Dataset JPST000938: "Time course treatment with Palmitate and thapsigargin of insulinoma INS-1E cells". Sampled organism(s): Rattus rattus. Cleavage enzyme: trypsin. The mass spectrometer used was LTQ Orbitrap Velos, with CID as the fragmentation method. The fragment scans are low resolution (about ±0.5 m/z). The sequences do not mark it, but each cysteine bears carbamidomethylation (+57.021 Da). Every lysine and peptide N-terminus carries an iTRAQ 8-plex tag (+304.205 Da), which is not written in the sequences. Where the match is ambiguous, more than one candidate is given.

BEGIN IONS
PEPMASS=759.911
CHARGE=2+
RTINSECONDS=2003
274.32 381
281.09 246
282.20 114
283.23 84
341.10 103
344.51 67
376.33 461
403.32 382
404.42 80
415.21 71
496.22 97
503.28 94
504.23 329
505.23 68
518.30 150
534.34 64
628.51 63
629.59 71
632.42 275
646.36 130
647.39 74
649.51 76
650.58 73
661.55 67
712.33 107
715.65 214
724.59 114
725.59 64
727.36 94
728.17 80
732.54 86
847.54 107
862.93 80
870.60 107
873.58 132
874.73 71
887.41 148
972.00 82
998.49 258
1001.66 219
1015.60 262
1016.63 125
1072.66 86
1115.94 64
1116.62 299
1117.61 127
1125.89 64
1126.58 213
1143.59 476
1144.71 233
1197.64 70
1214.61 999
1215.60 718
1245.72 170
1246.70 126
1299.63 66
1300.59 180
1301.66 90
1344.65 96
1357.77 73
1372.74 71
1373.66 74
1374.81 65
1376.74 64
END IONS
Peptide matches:
  AQQQLQDEVR (confidence 99%)
Modified residues: only the fixed ones | Elemental formula: C56[13C]7H107N20[15N]O22 | Calculated mass: 1517.8105 Da | Share of listed intensity explained: 52% | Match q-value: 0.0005 | Measured neutral mass: 1517.807 Da | Stretches of unproven order: Q4-L5
Peak annotations: y9 1143.59; b1 376.33; y3 403.32; y2 274.32; b2 504.23; b7 1116.62; b3 632.42; y8 1015.60; y8-NH3 998.49; y9+i 1144.71; b6 1001.66; y9-NH3 1126.58; b8 1245.72; y4 518.30; y7 887.41; b5 873.58; y5 646.36; b7+i 1117.61; b8+i 1246.70; y8+i 1016.63; b9 1344.65; a4 732.54; y3+i 404.42; b5+i 874.73; b2+i 505.23; y5-H2O 628.51